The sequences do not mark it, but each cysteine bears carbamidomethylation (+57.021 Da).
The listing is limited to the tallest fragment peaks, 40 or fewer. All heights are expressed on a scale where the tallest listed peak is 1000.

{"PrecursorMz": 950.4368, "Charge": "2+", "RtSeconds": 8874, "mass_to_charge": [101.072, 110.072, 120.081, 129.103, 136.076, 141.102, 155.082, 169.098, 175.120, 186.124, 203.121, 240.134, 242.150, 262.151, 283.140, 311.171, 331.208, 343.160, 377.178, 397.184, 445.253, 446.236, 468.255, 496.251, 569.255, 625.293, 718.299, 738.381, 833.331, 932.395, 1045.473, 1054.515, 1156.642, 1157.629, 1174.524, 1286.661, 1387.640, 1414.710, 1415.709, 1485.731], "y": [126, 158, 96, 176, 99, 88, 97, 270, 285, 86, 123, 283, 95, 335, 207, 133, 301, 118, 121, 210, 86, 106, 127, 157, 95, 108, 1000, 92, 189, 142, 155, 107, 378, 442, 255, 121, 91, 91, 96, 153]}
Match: MVPGQNVEIVDPEDDSR
ID confidence: confident
Alternative assignments: none found
Molecular formula: C78H126N22O31S
Theoretical neutral mass: 1898.8680 Da
Precursor error: -4.7 ppm
Backbone bonds with an ion: 9 of 16
Protein: Phosphate acetyl/butyryl transferase (L490_3445, A0ABR4RIZ7)
Protein positions: 490-506
Residues the ladder does not order: M1-Q5, N6-V7, P12-D14
Identified fragments:
m/z 101.072: imm. Q
m/z 175.120: y1
m/z 203.121: a2
m/z 262.151: y2
m/z 283.140: int(PGQ)
m/z 343.160: int(NVE)
m/z 377.178: y3
m/z 397.184: int(PGQN)
m/z 496.251: int(PGQNV)
m/z 625.293: int(PGQNVE)
m/z 718.299: y6
m/z 833.331: y7
m/z 932.395: y8
m/z 1045.473: y9
m/z 1174.524: y10
m/z 1387.640: y12

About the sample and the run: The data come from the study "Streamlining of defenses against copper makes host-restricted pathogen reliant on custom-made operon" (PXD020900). Origin (species): Bordetella bronchiseptica. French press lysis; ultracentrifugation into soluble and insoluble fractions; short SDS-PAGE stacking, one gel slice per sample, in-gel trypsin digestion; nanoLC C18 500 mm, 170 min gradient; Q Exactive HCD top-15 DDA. Sample conditions: material: cells; medium: Stainer-Scholte medium. The protease here was trypsin. MS/MS acquired on Q Exactive.